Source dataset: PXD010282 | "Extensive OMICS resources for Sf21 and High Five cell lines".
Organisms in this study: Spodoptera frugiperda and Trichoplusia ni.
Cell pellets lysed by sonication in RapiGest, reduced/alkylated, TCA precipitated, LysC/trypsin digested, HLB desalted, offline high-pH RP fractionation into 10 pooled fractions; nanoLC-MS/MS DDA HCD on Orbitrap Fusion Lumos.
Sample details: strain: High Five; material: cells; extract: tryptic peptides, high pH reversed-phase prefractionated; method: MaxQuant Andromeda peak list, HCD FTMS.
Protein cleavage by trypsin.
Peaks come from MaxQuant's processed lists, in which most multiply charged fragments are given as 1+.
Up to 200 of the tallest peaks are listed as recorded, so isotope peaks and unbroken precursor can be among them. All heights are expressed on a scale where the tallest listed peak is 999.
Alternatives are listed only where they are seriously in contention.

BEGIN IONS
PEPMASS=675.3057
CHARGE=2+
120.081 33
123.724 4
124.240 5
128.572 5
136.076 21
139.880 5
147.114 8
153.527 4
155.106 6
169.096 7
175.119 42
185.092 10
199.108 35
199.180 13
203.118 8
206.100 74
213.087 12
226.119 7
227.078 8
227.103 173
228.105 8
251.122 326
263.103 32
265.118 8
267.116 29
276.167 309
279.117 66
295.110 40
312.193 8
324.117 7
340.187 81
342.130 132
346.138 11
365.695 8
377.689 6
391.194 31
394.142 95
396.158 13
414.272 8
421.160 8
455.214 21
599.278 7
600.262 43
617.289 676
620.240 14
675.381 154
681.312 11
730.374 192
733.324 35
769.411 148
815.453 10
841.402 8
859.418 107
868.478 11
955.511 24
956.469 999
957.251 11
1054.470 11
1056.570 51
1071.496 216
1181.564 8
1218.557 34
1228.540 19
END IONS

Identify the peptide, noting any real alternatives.
MFDPEIPEDTR [99%]

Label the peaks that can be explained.
immonium F = 120.081, y1 = 175.119, int. DP-28 = 185.092, int. PE-28 = 199.108, int. DP = 213.087, int. PE = 227.103, int. PE M+1 = 228.105, a2 = 251.122, int. FD = 263.103, y2 = 276.167, b2 = 279.117, int. DPE-18 = 324.117, int. PEI = 340.187, int. DPE = 342.130, y6(2+) = 365.695, y3 = 391.194, b3 = 394.142, int. DPEI = 455.214, y5-18 = 599.278, y5-17 = 600.262, y5 = 617.289, b5 = 620.240, int. PEIPED = 681.312, y6 = 730.374, b6 = 733.324, y7-18 = 841.402, y7 = 859.418, y8 = 956.469, y9-17 = 1054.470, y9 = 1071.496, y10 = 1218.557

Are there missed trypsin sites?
No missed sites.